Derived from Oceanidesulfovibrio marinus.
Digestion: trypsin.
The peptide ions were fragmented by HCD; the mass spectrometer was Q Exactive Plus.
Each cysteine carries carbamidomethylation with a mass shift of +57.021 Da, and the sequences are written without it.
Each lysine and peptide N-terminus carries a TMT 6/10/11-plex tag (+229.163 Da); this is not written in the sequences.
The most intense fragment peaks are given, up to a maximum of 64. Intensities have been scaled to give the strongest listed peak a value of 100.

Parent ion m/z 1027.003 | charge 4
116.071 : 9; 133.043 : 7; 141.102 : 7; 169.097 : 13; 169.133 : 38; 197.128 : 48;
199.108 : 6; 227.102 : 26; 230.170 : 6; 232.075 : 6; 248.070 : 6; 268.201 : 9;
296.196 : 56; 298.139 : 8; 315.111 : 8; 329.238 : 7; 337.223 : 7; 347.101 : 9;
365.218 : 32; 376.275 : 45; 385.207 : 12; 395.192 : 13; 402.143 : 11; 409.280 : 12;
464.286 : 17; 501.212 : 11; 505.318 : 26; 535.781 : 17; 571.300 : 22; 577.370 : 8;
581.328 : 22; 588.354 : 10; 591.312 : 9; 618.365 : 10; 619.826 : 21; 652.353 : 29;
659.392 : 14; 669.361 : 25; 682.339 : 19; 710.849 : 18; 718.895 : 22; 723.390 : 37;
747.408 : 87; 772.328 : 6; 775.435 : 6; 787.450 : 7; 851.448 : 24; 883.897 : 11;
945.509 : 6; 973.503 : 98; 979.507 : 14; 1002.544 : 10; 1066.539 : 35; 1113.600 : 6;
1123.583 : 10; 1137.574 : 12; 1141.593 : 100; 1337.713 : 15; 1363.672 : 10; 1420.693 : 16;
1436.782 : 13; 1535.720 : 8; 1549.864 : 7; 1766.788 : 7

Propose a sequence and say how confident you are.
VTSTEPEPAPVVLGDVSCATVCADGPEASQQAM(ox)EK
Certainty: confident

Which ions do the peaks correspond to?
ion	m/z
immonium C(cam)	133.043
int. PA-CO	141.102
int. PA	169.097
int. PV-CO	169.133
int. PV	197.128
int. EP-CO	199.108
int. EP	227.102
cleaved tag	230.170
int. CA	232.075
int. SC	248.070
int. PVV	296.196
int. EPA	298.139
b(1)	329.238
int. CAD	347.101
int. PAPV	365.218
y(1)	376.275
int. VLGD	385.207
int. PEPA	395.192
int. PVVL	409.280
int. PAPVV	464.286
y(2)	505.318
int. PAPVVL	577.370
int. PVVLGD	581.328
y(3)-CH4SO	588.354
int. PEPAPV	591.312
b(4)	618.365
y(3)	652.353
y(4)-CH4SO	659.392
y(10)^2+	682.339
y(11)^2+	710.849
y(4)	723.390
b(5)	747.408
y(5)-CH4SO	787.450
y(5)	851.448
y(14)^2+	883.897
a(7)	945.509
b(7)	973.503
y(6)	979.507
y(7)-CH4SO	1002.544
y(7)	1066.539
a(9)	1113.600
b(9)-H2O	1123.583
y(8)	1137.574
b(9)	1141.593
b(11)	1337.713
y(10)	1363.672
y(11)	1420.693
b(12)	1436.782
y(12)	1535.720
b(13)	1549.864
y(14)	1766.788

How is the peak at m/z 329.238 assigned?
m/z 329.238 = b(1); the first residue (V), charge 1+.

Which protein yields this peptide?
Amphi-Trp domain-containing protein (DQK91_00580, A0A6P1ZMD8), residues 86 to 120.